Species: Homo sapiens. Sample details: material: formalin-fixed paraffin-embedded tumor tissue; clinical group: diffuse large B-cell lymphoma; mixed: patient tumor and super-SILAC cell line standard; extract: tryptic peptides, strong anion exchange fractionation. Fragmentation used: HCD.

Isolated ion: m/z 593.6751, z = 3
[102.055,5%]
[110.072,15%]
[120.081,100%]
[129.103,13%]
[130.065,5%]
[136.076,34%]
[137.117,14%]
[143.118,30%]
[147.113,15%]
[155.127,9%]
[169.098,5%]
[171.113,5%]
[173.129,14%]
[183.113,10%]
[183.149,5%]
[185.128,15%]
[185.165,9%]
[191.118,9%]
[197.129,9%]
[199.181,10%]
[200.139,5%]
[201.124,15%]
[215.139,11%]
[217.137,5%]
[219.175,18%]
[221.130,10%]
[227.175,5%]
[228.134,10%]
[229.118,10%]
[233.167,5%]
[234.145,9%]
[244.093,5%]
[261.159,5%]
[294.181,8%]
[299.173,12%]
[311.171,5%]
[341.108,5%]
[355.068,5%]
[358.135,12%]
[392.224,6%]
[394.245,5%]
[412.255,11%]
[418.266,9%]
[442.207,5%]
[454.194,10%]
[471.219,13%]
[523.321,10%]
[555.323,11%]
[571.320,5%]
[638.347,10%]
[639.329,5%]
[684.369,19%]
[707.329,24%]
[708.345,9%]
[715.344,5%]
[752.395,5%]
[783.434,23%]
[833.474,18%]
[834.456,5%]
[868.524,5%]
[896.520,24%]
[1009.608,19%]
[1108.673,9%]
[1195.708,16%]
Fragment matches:
ion	m/z
y1 +K	147.11
y2 +S	234.15
y4 +AL	418.27
y5 +H	555.32
y6 +E	684.37
y7 +V	783.43
y7²⁺	392.22
y8 +L	896.52
y9 +L	1009.61
y10 +V	1108.67
y11 +S	1195.71
b2 +ID	229.12
b5 +GAN	471.22
y1-H2O	129.10
b5-NH3	454.19
b8-H2O	752.40
a2	201.12
internal DGA	244.09
internal ANL	299.17
internal DGAN	358.14
imm E	102.06
imm H	110.07
Ranking: {"IDGANLSVLLVEHALSK": 0.99}
Modifications: none
Elemental formula: C79H135N21O25
Theoretical neutral mass: 1777.9938 Da
Mass error: +5.4 ppm